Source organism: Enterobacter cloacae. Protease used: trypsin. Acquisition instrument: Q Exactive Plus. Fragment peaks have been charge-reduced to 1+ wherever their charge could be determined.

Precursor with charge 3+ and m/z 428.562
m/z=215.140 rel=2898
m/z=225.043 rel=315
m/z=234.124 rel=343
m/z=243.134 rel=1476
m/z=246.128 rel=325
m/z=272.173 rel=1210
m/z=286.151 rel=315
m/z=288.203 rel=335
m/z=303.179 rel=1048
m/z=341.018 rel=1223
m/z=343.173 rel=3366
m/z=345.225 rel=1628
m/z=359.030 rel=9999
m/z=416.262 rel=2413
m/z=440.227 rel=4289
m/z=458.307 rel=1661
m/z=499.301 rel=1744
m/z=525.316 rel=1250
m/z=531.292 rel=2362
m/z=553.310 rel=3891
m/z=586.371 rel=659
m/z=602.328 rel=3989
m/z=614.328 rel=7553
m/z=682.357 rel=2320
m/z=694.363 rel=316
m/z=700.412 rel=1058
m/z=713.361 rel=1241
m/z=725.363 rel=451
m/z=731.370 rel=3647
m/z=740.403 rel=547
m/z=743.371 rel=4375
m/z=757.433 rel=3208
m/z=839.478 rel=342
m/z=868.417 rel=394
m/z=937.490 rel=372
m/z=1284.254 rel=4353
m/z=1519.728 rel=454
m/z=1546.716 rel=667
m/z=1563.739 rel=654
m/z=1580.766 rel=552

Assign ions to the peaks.
303.18 is y2 +QR; 416.26 is y3 +I; 531.29 is y4 +D; 602.33 is y5 +A; 731.37 is y6 +E; 343.17 is b3 +RGE; 440.23 is b4 +P; 553.31 is b5 +L; 682.36 is b6 +E; 868.42 is b8 +AD; 286.15 is y2-NH3; 713.36 is y6-H2O; 525.32 is a5

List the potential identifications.
#1 RGEPLEADIQR (0.99)

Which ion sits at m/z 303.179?
The peak at m/z 303.179 is y2: the last 2 residues (QR), charge 1+.

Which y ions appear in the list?
y2, y3, y4, y5 and y6.

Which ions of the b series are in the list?
b3, b4, b5, b6 and b8.

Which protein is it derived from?
Carbamate kinase (TUM16652_44170, A0ABD0BWG5), residues 19 to 29; the same sequence is also encoded elsewhere (other genes: 1).